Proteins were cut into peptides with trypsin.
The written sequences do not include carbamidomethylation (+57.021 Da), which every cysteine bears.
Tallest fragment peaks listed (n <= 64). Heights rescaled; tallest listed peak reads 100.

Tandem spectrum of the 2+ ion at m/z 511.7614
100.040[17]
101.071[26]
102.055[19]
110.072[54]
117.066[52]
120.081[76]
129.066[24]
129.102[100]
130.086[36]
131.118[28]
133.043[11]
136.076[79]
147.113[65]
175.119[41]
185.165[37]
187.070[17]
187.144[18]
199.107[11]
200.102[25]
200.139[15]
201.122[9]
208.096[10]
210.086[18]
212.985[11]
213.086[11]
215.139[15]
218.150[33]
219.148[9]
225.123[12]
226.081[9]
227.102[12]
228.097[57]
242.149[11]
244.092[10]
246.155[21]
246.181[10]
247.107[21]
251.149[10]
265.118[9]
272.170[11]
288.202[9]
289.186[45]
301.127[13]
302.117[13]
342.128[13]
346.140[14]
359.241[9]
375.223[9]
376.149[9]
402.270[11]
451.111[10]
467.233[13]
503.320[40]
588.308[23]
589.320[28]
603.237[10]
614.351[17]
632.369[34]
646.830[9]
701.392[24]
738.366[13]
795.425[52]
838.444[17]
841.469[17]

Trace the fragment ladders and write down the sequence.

Precursor neutral mass is 1021.508 Da (m/z 511.7614, charge state 2+).

For the y series, read from the C-terminus and start from water plus a proton (19.018):
y1 147.113: +128.095 = K
y2 218.150: +71.037 = A
y3 289.186: +71.036 = A
y4 402.270: +113.084 = L/I
y5 503.320: +101.050 = T
y6 632.369: +129.049 = E
y7 795.425: +163.056 = Y
Final y -> MH+: 227.09 = an unread stretch

b series read N-terminus first; origin at a proton (1.007):
b1 100.040: +99.033 = A with the terminal +27.99
b2 228.097: +128.057 = Q

(fo)-AQYETIAAK matches; calculated mass 1021.508 Da. Note that the steps do not separate L from I.

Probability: 0.90
Peaks accounted for:
  100.040 b1
  101.071 Q immonium
  102.055 E immonium
  129.102 y1-18
  130.086 y1-17
  136.076 Y immonium
  147.113 y1
  200.102 a2
  200.139 y2-18
  201.122 y2-17
  210.086 b2-18
  218.150 y2
  228.097 b2
  289.186 y3
  402.270 y4
  503.320 y5
  603.237 b5-18
  614.351 y6-18
  632.369 y6
  795.425 y7